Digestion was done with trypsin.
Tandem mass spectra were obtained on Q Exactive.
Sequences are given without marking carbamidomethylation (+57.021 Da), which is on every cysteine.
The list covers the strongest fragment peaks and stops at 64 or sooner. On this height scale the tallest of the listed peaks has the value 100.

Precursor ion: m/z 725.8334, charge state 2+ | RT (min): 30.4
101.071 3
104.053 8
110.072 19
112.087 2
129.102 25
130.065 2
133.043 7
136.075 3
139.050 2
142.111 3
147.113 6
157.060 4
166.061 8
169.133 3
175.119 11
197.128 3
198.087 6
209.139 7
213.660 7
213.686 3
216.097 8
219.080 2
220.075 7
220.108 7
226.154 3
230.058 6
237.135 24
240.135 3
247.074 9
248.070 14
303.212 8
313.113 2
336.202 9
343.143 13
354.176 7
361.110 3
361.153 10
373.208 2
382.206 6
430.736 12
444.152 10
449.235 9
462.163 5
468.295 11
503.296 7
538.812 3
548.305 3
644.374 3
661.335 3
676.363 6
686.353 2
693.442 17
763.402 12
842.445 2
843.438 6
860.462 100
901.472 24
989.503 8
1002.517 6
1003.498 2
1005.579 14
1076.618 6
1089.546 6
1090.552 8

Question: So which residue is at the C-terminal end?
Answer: Residue: arginine (R).

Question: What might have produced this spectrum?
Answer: MDNTEPPFSEKR 0.99

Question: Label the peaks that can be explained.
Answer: 104.053 is M immonium; 112.087 is R-NH3 immonium; 175.119 is y1; 219.080 is a2; 247.074 is b2; 303.212 is y2; 373.208 is y6-H2O^2; 382.206 is y6^2; 430.736 is y7^2; 444.152 is b4-H2O; 462.163 is b4; 686.353 is internal PPFSEK; 763.402 is y6; 842.445 is y7-H2O; 843.438 is y7-NH3; 860.462 is y7; 989.503 is y8; 1090.552 is y9
Apparently also in the isolation window: CSLSTPQQVGTSGK, 2+, precursor 725.35. Ions: 147.113 is y1; 248.070 is b2; 361.153 is b3; 449.235 is y5; 548.305 is y6; 676.363 is y7; 901.472 is y9; 1002.517 is y10; 1089.546 is y11